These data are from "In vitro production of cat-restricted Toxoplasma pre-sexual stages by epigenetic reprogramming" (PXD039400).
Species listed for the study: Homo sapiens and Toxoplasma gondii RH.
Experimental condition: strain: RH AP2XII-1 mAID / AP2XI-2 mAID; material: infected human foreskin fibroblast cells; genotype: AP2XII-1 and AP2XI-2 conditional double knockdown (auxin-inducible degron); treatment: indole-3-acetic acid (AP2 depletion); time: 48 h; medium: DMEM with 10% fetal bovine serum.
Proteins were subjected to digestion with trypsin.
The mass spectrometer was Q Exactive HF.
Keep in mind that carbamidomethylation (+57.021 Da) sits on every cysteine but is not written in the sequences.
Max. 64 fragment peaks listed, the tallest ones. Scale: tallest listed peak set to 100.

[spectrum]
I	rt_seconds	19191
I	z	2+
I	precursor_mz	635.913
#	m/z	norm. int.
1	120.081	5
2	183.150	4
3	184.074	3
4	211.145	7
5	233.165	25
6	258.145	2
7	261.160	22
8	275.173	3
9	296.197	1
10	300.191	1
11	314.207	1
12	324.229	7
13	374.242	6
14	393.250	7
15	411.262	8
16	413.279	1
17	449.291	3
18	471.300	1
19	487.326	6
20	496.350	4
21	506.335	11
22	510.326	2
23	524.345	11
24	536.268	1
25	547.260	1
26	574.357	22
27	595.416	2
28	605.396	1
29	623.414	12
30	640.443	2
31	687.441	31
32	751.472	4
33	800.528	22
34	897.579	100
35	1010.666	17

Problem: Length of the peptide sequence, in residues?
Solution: 11 amino acid residues.

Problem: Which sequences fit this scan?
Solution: {"FLLPLISLVQK": "very high, 99%"}

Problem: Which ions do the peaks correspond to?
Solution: b8 897.579, y6 687.441, a2 233.165, y5 574.357, b2 261.160, y7 800.528, y9 1010.666, internal-PLISLV 623.414, internal-PLISL 524.345, internal-PLIS 411.262, internal-LP 211.145, internal-LLP 324.229, y4 487.326, b3 374.242, immonium F 120.081, internal-LP-CO 183.150, y8^2 449.291, y2 275.173, y2-NH3 258.145, internal-ISLV 413.279, internal-LIS-H2O 296.197, internal-SLV 300.191, internal-LIS 314.207, b4 471.300

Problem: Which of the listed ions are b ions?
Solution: b2, b3, b4 and b8.